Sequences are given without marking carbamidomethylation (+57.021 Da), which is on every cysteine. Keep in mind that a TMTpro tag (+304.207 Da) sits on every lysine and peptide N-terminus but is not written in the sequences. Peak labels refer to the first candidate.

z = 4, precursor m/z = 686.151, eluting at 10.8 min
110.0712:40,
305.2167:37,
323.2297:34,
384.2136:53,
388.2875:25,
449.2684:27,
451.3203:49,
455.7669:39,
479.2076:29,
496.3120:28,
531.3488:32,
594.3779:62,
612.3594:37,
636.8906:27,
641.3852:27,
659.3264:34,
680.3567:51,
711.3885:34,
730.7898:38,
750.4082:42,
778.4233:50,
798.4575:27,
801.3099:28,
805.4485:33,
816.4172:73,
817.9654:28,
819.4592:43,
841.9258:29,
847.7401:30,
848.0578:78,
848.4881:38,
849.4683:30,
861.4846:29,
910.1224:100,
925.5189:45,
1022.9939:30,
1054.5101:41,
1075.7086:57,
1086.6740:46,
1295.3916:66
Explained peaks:
  594.3779 y8^2
  451.3203 y1
  925.5189 b15^2
  110.0712 imm H
  305.2167 tag ion
  496.3120 y6^2
  817.9654 y12-H2O^2
What it could be: {"LVTSIGDVVNHDPVVGDRLK": "toss-up"}
Precursor neutral mass: 2740.575 Da

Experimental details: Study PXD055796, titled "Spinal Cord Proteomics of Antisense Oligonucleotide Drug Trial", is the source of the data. The specimen is from Homo sapiens. Experimental condition: run type: fraction series; material: spinal cord tissue; extract: high-pH reversed-phase peptide fraction; fraction: 05. The digest was prepared with trypsin. Data were collected with HCD fragmentation on Orbitrap Astral.